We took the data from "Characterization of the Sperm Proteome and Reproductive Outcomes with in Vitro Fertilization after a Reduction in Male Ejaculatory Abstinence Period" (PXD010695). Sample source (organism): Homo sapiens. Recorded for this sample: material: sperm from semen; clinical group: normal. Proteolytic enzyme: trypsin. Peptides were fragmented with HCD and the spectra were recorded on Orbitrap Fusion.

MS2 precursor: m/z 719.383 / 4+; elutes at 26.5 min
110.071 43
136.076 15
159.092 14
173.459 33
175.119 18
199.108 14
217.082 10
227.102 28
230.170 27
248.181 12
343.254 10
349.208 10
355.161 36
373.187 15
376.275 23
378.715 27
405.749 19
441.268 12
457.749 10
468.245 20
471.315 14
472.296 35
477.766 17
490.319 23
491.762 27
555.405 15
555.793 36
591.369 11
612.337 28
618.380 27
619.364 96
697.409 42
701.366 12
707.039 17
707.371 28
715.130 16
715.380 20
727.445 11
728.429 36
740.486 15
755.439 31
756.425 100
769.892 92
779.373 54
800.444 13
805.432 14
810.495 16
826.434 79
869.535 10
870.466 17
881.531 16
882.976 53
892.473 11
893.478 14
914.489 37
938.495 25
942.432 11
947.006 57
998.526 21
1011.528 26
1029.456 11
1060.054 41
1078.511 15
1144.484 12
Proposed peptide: (tmt)-Q(deam)LFHPEQLITGK(tmt)EDAANNYAR
Confidence: confident, 98%
Could also be: nothing close
Modifications: a TMT 6/10/11-plex tag on the N-terminus, deamidation on Q1 and a TMT 6/10/11-plex tag on K12; Measured neutral mass: 2873.503 Da; Residues the ladder does not order: Q1-L2, T10-D14, A15-A20
Interpreted peaks:
175.119: y1
779.373: y7
769.892: y12++
826.434: y13++
882.976: y14++
947.006: y15++
1011.528: y16++
1060.054: y17++
707.039: y17+++
472.296: b2
619.364: b3
756.425: b4
378.715: b4++
491.762: b6++
555.793: b7++
612.337: b8++
938.495: y15-NH3++
591.369: a3
728.429: a4
715.130: p-NH3++++
199.108: int PE-CO
227.102: int PE
355.161: int PEQ
468.245: int PEQL
110.071: imm H
136.076: imm Y
230.170: tag ion
707.371: y17+++ 13C
715.380: p-NH3++++ 13C